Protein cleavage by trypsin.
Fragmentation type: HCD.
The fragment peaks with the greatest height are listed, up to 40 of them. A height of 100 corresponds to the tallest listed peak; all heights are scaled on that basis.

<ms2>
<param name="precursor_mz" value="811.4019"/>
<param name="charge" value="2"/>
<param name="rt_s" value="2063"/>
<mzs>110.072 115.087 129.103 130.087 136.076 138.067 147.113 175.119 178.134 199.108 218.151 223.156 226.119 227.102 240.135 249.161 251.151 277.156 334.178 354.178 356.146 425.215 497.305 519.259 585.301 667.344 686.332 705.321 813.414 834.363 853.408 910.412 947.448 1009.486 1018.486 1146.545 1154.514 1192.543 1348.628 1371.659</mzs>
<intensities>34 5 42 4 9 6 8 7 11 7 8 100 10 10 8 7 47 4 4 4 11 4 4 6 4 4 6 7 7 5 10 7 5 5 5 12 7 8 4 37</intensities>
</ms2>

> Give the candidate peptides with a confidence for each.
#1 HIPQGAALEADWDAK (confident, 99%)

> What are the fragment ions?
imm(H) = 110.072; y1-H2O = 129.103; y1-NH3 = 130.087; y1 = 147.113; y2 = 218.151; a2 = 223.156; internal PQ = 226.119; b2 = 251.151; internal PQGA = 354.178; internal PQGAA = 425.215; y4 = 519.259; y13++ = 686.332; y6 = 705.321; y7 = 834.363; y8 = 947.448; y9 = 1018.486; y11 = 1146.545; y13 = 1371.659

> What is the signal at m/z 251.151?
For m/z 251.151, the assignment is b2: the first 2 residues (HI), charge 1+.

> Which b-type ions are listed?
b2.

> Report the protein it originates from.
transketolase (LOC123165497, A0A3B6TID0), residues 381 to 395; it is shared, with other genes numbering 3.